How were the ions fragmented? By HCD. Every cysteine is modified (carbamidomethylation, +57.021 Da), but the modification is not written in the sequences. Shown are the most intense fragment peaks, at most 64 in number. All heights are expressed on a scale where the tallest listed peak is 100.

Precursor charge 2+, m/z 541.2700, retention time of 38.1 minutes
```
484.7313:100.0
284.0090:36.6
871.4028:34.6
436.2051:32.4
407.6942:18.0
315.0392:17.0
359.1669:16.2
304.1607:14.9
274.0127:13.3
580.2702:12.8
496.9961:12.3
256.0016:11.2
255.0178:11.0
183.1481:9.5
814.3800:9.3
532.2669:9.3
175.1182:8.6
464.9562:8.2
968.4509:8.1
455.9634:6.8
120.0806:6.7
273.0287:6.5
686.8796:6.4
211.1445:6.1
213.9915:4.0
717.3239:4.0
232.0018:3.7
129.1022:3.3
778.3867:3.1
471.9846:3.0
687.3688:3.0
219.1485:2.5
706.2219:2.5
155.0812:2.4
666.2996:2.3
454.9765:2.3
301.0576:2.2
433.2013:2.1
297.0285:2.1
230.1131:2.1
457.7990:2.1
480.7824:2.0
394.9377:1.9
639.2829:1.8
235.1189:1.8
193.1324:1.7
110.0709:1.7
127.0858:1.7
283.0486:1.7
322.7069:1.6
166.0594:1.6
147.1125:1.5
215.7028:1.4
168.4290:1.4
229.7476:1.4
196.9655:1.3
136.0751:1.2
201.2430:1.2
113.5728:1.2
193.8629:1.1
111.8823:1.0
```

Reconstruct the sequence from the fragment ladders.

In neutral form, the 2+ precursor at m/z 541.2700 has a mass of 1080.525 Da.

y series, C-terminal residue first, counted from water plus a proton (19.018):
y1 175.1182: +156.1004 = R
y2 304.1607: +129.0425 = E
y3 433.2013: +129.0406 = E
y4 580.2702: +147.0689 = F
y5 717.3239: +137.0537 = H
y6 814.3800: +97.0561 = P
y7 871.4028: +57.0228 = G
y8 968.4509: +97.0481 = P
The gap from the last y ion to the whole peptide (MH+) is 113.08, which corresponds to L/I

b series from the N-terminal end, starting value H+ (1.007):
b2 211.1445: +210.1372 = a mass that would fit L/I + P
b 778.3867: +567.2422 = a gap, left open
Gap from the last b ion to MH+ - H2O: 285.14 = a mass that would fit E + R, or V + W

Matched peptide: LPGPHFEER. Calculated mass: 1080.535 Da. The ladders do not distinguish L from I.

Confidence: 0.90
Explained peaks: y1 175.12 | y2 304.16 | y3 433.20 | y4 580.27 | y5 717.32 | y5^2+ 359.17 | y6 814.38 | y6^2+ 407.69 | y7 871.40 | y7^2+ 436.21 | y8 968.45 | y8^2+ 484.73 | b2 211.14 | b7 778.39 | b2-H2O 193.13 | a2 183.15 | precursor-H2O^2+ 532.27 | int PG-CO 127.09 | int PG 155.08 | int PH 235.12 | immonium H 110.07 | immonium F 120.08